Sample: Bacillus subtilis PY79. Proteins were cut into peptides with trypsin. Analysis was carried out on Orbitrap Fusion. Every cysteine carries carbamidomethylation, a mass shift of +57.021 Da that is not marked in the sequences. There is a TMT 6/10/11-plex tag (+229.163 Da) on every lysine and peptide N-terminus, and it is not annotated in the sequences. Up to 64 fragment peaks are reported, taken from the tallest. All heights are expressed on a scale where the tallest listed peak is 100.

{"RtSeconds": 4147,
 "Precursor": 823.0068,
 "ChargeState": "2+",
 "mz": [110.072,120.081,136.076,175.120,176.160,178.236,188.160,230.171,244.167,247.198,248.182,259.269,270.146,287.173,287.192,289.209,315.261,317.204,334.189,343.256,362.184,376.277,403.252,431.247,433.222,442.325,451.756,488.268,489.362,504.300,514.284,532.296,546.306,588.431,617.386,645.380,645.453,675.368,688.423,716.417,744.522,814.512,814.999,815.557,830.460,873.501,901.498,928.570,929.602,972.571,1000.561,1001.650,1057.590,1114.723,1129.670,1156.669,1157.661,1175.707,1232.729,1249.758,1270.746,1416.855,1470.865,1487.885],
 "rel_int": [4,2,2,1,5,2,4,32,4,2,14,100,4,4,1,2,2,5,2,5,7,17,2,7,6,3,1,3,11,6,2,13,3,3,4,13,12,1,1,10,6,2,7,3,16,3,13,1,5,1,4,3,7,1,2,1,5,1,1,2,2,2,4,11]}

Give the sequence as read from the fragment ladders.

A neutral mass of 1643.999 Da follows from the precursor at m/z 823.0068 with charge 2+.

y ladder as read from the C-terminus, with water plus a proton (19.018) as the base:
y1 376.277: +357.259 = K(+229.16)
y2 489.362: +113.085 = L/I
y3 588.431: +99.069 = V
y4 645.453: +57.022 = G
y5 744.522: +99.069 = V
y6 815.557: +71.035 = A
y7 929.602: +114.045 = N
What remains between the final y ion and the whole peptide (MH+)? 715.40 = a stretch of undetermined residues

The b-ion series, read from the N-terminus, with a start of 1.007 (one proton):
b1 317.204: +316.197 = S with the terminal +229.16
b2 431.247: +114.043 = N
b3 532.296: +101.049 = T
b4 645.380: +113.084 = L/I
b5 716.417: +71.037 = A
b6 830.460: +114.043 = N
b7 901.498: +71.038 = A
b8 1000.561: +99.063 = V
b9 1057.590: +57.029 = G
From: last b ion; to: whole peptide (MH+ - H2O); difference: 569.41 = a stretch of undetermined residues

The matching sequence is SNTLANAVGVLK, which has a calculated mass of 1643.998 Da. The masses do not tell L from I, so that choice is not read from the ladders.

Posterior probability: 99%
What each peak is:
376.28	y1
489.36	y2
588.43	y3
645.45	y4
744.52	y5
815.56	y6
929.60	y7
317.20	b1
431.25	b2
532.30	b3
645.38	b4
716.42	b5
830.46	b6
901.50	b7
1000.56	b8
1057.59	b9
514.28	b3-H2O
289.21	a1
403.25	a2
504.30	a3
617.39	a4
688.42	a5
873.50	a7
972.57	a8
230.17	tag ion